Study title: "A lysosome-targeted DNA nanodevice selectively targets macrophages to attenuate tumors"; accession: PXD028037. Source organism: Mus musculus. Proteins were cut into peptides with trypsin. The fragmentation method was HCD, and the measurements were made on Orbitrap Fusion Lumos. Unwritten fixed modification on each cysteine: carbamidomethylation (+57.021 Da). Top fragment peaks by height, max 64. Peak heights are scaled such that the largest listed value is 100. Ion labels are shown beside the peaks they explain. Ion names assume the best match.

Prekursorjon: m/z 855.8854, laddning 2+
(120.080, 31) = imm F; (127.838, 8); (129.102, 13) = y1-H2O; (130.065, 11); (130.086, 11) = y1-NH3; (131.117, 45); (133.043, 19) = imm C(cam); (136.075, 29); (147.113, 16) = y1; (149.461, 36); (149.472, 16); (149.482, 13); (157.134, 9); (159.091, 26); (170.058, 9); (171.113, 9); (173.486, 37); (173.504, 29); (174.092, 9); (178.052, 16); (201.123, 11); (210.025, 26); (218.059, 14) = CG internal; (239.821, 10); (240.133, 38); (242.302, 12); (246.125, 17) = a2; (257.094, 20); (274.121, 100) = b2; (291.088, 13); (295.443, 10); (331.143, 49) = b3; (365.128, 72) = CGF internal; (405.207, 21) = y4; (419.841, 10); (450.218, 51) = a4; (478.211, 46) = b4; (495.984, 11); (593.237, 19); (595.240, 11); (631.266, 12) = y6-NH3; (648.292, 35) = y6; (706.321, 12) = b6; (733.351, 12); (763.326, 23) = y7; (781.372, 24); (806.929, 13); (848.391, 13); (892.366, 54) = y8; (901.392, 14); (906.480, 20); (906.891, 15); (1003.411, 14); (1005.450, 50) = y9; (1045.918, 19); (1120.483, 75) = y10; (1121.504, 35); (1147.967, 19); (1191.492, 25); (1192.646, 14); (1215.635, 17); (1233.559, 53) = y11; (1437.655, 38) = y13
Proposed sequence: ICGFLDIEDNENSGK
Certainty: confident, 99%
Monoisotopic mass: 1709.7567 Da; Mass error: -0.2 ppm; Backbone bonds with an ion: 10 of 14; From protein: Pleckstrin homology domain-containing family A member 2 (Plekha2, Q9ERS5); Position in protein: 10-24; Taxon: Mus musculus; Measured neutral mass: 1709.756 Da; Order taken from the database: I1-C2, N10-E11, N12-G14